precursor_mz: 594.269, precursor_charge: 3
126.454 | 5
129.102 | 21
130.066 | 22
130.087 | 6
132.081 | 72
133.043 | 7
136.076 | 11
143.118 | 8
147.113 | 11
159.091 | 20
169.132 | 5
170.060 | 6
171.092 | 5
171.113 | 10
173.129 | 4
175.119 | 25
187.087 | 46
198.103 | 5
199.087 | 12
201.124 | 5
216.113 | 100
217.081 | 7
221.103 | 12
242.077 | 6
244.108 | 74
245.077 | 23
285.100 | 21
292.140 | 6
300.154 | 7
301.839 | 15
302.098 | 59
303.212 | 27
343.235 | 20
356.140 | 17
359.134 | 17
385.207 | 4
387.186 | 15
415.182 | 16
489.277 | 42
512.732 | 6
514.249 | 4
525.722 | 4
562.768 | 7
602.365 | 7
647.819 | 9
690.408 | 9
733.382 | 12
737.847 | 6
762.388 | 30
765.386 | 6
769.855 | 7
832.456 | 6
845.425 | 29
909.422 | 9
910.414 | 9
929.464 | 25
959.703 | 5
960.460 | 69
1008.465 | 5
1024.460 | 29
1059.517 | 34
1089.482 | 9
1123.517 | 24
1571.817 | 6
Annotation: 175.119 y1; 303.212 y2; 489.277 y4; 602.365 y5; 762.388 y6; 909.422 y7; 1024.460 y8; 512.732 y8^2; 1123.517 y9; 244.108 b2; 359.134 b3; 845.425 y7-CH4SO; 960.460 y8-CH4SO; 1059.517 y9-CH4SO; 216.113 a2; 300.154 EGL internal; 302.098 DEG internal; 385.207 GLVD internal; 415.182 DEGL internal; 133.043 immonium C(cam); 159.091 immonium W
Leading candidate: GWDEGLVDM(+15.99)C(+57.02)IGEKR
Probability correct: 99%
Formula: C74H117N21O26S2
Calculated monoisotopic mass: 1779.7920 Da
Intensity explained: 55%
Backbone bonds with an ion: 10 of 14
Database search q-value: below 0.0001
From protein: peptidylprolyl isomerase (SMACR_07387, A0A8S8ZNB5)
Species: Sordaria macrospora
Order not shown by the fragments: G1-W2, E4-L6, G12-E13

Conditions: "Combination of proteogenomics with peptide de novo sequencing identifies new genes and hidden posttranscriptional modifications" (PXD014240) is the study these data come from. Sampled organism(s): Sordaria macrospora. Sample conditions: strain: R19027 (wild type); genotype: wild type; genome: PRJNA391581; material: mycelium; time: 7 days; medium: BMM liquid medium; method: trypsin digestion, pH 8. Proteins were subjected to digestion with trypsin.